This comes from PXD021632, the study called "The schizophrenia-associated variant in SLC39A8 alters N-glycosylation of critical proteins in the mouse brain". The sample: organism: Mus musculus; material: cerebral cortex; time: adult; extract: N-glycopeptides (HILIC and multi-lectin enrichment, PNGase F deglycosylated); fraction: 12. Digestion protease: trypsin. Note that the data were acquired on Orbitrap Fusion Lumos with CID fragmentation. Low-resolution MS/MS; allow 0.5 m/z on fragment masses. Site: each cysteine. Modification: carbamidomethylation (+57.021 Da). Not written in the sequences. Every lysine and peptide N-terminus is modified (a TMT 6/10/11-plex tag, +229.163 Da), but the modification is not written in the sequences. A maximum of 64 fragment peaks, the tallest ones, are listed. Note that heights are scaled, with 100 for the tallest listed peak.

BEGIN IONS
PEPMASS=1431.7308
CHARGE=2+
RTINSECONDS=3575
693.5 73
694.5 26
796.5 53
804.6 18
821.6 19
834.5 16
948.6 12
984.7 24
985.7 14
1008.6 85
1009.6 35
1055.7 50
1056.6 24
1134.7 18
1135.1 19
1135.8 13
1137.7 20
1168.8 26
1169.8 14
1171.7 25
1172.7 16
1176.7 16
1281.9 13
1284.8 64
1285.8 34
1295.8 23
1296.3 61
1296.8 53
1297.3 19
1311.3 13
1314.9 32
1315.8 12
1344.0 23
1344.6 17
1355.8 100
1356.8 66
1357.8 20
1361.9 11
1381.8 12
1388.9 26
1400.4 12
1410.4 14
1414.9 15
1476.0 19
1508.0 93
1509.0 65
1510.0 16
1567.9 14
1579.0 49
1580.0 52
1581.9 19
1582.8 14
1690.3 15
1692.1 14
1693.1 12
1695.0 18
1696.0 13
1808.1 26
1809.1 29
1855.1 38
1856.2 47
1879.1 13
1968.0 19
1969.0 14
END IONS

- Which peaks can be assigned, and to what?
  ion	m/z
y4	693.5
y5 +Q	821.6
y6 +Y	984.7
y7 +A	1055.7
y8 +I	1168.8
y9 +I	1281.9
y11 +PE	1508.0
y12 +A	1579.0
y13 +I	1692.1
y14 +Y	1855.1
b5	796.5
b7 +PD	1008.6
b8 +Y	1171.7
b9 +I	1284.8
b10 +A	1355.8
b12 +PE	1581.9
b13 +I	1695.0
b14 +I	1808.1
b15 +A	1879.1
y5-NH3	804.6
y4 13C	694.5
b7 13C	1009.6
y7 13C	1056.6
y8 13C	1169.8
b8 13C	1172.7
b9 13C	1285.8
b10 13C	1356.8
y11 13C	1509.0
y12 13C	1580.0
b12 13C	1582.8
y13 13C	1693.1
b13 13C	1696.0
b14 13C	1809.1
y14 13C	1856.2

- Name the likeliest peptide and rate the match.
  TFCGTPDYIAPEIIAYQPYGK
How sure: 99%

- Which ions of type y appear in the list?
  y4, y5, y6, y7, y8, y9, y11, y12, y13 and y14.

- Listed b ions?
  b5, b7, b8, b9, b10, b12, b13, b14 and b15.

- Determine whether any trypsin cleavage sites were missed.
  None.

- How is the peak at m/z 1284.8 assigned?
  It is b9 at m/z 1284.8: the first 9 residues (TFCGTPDYI), charge 1+.